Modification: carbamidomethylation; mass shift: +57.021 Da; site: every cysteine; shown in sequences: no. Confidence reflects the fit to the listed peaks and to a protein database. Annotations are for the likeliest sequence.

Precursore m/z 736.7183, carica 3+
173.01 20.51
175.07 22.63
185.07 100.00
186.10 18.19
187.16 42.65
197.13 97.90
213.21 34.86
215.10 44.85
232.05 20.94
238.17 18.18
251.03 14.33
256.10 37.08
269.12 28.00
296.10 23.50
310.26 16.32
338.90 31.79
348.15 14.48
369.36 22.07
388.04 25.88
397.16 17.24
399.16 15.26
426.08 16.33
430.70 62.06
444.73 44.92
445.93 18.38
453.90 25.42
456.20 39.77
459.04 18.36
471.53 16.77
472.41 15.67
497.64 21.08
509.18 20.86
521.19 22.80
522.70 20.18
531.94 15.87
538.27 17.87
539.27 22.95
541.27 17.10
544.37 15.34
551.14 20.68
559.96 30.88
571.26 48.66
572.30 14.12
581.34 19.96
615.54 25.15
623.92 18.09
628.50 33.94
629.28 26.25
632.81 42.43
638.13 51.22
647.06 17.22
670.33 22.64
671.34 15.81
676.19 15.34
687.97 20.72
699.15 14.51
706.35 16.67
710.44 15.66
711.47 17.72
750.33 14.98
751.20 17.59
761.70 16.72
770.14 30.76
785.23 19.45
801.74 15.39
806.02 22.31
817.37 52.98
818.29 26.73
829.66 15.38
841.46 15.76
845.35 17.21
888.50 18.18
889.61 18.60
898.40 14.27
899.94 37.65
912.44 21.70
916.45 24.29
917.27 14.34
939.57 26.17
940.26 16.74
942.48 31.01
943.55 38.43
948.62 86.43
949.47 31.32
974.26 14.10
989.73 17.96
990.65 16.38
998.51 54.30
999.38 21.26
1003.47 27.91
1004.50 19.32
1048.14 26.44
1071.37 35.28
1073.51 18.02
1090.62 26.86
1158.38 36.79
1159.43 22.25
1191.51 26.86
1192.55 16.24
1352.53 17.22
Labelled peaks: 256.10 [y2 +TK[Label:13C(6)15N(2)]], 456.20 [y4 +SL], 571.26 [y5 +D], 670.33 [y6 +V], 817.37 [y7 +F], 916.45 [y8 +V], 1003.47 [y9 +S], 1191.51 [y11 +TS], 829.66 [y15++], 998.51 [y18++ +SNH], 1048.14 [y19++ +V], 213.21 [b2 +LV], 551.14 [b5 +SNH], 888.50 [b8 +SLH], 444.73 [b8++], 509.18 [b9++ +E], 559.96 [b10++ +T], 647.06 [b12++ +SS], 770.14 [b14++ +VF], 1073.51 [y10-NH3], 397.16 [b4-NH3], 185.07 [a2], 898.40 [y8-H2O or y16++], 572.30 [y5 iso1], 818.29 [y7 iso1], 917.27 [y8 iso1], 1004.50 [y9 iso1], 1192.55 [y11 iso1]
Call: LVSNHSLHETSSVFVDSLTK[Label:13C(6)15N(2)]
Conf.: confident
Modifications: a heavy SILAC label on K20; Error: +0.8 ppm; Matched intensity: 32%; Cleavages seen: 13 of 19; Protein: Filamin-A (FLNA, P21333); Taxon: Homo sapiens

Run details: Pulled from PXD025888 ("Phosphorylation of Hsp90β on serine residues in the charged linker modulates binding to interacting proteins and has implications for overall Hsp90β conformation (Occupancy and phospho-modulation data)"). Derived from Homo sapiens. Tandem mass spectra were obtained on Orbitrap Fusion. MS2 resolution: low (0.5 m/z tolerance).